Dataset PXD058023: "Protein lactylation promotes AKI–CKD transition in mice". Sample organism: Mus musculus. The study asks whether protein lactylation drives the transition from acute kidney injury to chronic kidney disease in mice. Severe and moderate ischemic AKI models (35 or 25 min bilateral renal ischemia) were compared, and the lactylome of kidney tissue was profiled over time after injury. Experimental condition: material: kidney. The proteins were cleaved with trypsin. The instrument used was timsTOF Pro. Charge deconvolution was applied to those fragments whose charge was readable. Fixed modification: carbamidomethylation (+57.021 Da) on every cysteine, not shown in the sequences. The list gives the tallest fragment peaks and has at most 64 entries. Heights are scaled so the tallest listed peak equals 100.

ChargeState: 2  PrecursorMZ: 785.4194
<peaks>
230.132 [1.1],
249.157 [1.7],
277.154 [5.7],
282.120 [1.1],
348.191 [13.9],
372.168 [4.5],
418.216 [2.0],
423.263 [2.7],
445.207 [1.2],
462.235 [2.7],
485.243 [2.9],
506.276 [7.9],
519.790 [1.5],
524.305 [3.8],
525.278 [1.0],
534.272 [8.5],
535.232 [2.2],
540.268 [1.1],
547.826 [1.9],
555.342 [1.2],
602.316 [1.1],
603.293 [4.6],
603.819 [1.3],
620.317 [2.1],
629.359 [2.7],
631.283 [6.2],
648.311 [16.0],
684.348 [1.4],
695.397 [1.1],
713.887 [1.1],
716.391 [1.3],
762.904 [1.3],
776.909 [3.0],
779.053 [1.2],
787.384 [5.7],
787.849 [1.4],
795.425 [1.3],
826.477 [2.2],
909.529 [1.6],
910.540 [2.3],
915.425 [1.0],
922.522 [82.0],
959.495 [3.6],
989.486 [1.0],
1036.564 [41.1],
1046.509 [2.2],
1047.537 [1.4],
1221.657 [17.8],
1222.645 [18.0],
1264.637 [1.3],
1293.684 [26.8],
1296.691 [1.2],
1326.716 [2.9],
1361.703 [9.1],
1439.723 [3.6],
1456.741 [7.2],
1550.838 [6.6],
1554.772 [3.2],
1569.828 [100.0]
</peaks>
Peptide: LYAWNPK(+86.04)STYIK [fairly confident]
Elemental formula: C76H112N16O20
Mass error: +0.2 ppm
Bonds covered: 8 of 11
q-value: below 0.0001
Fragment annotation:
y3 423.263
y4 524.305
y7 922.522
y8 1036.564
y9 1222.645
y10 1293.684
y11 1456.741
b2 277.154
b3 348.191
b4 534.272
b5 648.311
b7 959.495
y11-NH3 1439.723
b5-NH3 631.283
a2 249.157
a4 506.276
a5 620.317
precursor-NH3²⁺ 776.909
precursor 1569.828
AWN internal 372.168
YAWN internal 535.232